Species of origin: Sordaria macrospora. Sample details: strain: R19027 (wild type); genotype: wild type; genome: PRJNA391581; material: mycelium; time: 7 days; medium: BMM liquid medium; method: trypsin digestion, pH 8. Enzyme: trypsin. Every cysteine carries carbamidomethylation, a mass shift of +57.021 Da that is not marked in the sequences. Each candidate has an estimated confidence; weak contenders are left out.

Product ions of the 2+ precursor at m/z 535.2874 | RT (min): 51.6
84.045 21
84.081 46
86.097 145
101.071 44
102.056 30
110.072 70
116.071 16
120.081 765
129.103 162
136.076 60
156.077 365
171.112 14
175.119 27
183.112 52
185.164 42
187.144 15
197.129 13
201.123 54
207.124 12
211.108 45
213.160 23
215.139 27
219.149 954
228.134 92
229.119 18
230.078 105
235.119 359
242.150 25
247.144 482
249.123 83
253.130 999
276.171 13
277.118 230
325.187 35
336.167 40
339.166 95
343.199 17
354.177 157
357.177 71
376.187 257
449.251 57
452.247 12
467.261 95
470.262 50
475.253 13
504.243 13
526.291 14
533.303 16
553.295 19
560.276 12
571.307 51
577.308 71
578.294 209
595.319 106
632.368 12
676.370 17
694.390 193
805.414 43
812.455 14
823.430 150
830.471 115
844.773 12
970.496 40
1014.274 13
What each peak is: y1 +H = 156.08, y2 +P = 253.13, y3 +T = 354.18, y4 +L = 467.26, y5 +Q = 595.32, y6 +V = 694.39, y7 +E = 823.43, y8 +F = 970.50, b2 +VF = 247.14, b3 +E = 376.19, b4 +V = 475.25, y2-18 = 235.12, y3-18 = 336.17, y4-18 = 449.25, y5-18 = 577.31, y5-17 = 578.29, y7-18 = 805.41, a2 = 219.15, internal LT-28 = 187.14, internal LT-18 = 197.13, internal EV-28 = 201.12, internal EV-18 = 211.11, internal LT = 215.14, internal VQ = 228.13, internal EV = 229.12, internal QL = 242.15, internal FE-28 = 249.12, internal FE = 277.12, internal QLT-18 = 325.19, internal EVQ-18 = 339.17, internal QLT = 343.20, internal EVQ = 357.18, internal EVQL = 470.26, internal FEVQ = 504.24, immonium E-18 = 84.05, immonium L/I = 86.10, immonium Q = 101.07, immonium E = 102.06, immonium H = 110.07, immonium F = 120.08
Sequence: VFEVQLTPH (firm)
Formula: C50H76N12O14 | Monoisotopic mass: 1068.5604 Da | Error: -0.1 ppm | Share of listed intensity explained: 88% | Backbone bonds with an ion: 8 of 8 | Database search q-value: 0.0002 | From protein: Programmed cell death protein 2 C-terminal domain-containing protein (SMACR_06052, A0A8S8ZML0) | Precursor neutral mass: 1068.560 Da | Peptide ends: one end was not made by the enzyme | Stretches of unproven order: none